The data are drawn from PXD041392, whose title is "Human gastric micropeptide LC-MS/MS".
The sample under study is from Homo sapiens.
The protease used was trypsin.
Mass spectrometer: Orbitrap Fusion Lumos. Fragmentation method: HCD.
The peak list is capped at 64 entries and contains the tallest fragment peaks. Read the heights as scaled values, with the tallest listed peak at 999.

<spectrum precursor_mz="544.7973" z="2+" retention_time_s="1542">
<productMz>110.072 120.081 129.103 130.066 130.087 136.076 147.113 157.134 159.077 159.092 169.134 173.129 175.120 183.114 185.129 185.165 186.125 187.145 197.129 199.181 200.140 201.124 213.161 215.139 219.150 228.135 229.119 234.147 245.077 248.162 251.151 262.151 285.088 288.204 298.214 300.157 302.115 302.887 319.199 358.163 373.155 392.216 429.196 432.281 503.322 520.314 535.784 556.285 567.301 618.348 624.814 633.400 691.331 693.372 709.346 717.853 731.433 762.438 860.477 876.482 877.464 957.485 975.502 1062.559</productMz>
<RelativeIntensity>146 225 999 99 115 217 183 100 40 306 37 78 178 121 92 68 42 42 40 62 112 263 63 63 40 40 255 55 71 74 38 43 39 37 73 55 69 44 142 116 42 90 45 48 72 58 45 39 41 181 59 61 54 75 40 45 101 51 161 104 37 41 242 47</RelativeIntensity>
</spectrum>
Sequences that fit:
#1 IDEIDAIATK [0.99]
Calculated monoisotopic mass: 1087.5761 Da | Explained intensity: 46% | Cleavages seen: 9 of 9 | Organism: Homo sapiens | Precursor neutral mass: 1087.580 Da | Residues whose order the peaks leave open: none
Explained peaks:
| m/z | ion |
|---|---|
| 129.103 | y1-18 |
| 201.124 | a2 |
| 229.119 | b2 |
| 975.502 | y9 |
| 147.113 | y1 |
| 618.348 | y6 |
| 860.477 | y8 |
| 319.199 | y3 |
| 358.163 | b3 |
| 130.087 | y1-17 |
| 731.433 | y7 |
| 248.162 | y2 |
| 503.322 | y5 |
| 300.157 | int. IDA |
| 432.281 | y4 |
| 957.485 | y9-18 |